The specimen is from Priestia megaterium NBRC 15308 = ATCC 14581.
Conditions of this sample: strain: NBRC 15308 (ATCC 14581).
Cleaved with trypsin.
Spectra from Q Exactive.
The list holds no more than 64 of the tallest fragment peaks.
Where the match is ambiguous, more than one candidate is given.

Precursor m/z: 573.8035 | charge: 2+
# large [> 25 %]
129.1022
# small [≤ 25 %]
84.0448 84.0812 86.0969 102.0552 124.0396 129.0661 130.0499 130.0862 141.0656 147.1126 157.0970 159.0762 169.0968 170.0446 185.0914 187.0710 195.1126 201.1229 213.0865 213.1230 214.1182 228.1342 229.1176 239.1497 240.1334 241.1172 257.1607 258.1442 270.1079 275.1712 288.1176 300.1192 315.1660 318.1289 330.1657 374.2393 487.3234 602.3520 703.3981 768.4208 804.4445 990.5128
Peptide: GVGETTDIVQK
Reliability: confident, 99%
Modifications: none
Mass error: -0.3 ppm
Bonds covered: 9 of 10
Protein: Histidine--tRNA ligase (hisS, A0A0B6AK36)
Protein positions: 53-63
Taxon: Priestia megaterium
Measured neutral mass: 1145.592 Da
Order not fixed by the main ion series: G1-V2
Identified fragments: 84.0448 immonium E-H2O, 84.0812 immonium K-NH3, 86.0969 immonium L/I, 102.0552 immonium E, 129.1022 a2, 130.0862 y1-NH3, 147.1126 y1, 157.0970 b2, 159.0762 internal GE-CO, 187.0710 internal GE, 201.1229 internal DI-CO, 214.1182 b3, 228.1342 internal VQ, 229.1176 internal DI, 257.1607 y2-H2O, 258.1442 y2-NH3, 270.1079 internal GET-H2O, 275.1712 y2, 288.1176 internal GET, 300.1192 internal TTD-H2O, 318.1289 internal TTD, 330.1657 internal TDI, 374.2393 y3, 487.3234 y4, 602.3520 y5, 703.3981 y6, 804.4445 y7, 990.5128 y9